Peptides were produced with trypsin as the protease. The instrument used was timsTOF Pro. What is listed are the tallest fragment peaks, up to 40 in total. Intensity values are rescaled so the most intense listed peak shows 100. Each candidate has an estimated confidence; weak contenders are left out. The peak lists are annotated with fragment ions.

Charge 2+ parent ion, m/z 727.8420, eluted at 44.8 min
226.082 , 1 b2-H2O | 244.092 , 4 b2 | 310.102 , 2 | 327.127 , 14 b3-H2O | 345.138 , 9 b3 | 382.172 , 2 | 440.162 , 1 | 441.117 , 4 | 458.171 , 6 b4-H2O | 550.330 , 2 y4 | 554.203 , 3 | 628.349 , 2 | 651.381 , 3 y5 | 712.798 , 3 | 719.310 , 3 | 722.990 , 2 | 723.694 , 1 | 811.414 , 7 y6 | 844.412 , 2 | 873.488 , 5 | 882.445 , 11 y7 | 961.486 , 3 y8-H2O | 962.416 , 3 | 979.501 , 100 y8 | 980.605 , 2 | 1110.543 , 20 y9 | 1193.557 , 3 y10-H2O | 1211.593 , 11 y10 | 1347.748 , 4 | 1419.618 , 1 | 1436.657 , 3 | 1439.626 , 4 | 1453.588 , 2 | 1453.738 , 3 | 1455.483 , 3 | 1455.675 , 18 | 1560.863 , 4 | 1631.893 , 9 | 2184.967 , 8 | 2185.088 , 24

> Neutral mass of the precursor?
Computed: 1453.669 Da. Method: (m/z − 1.00728) × 2.

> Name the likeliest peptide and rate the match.
NETMPAC[+57.0215]TIYVR
Probability correct: 0.99

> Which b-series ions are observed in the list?
b2 and b3.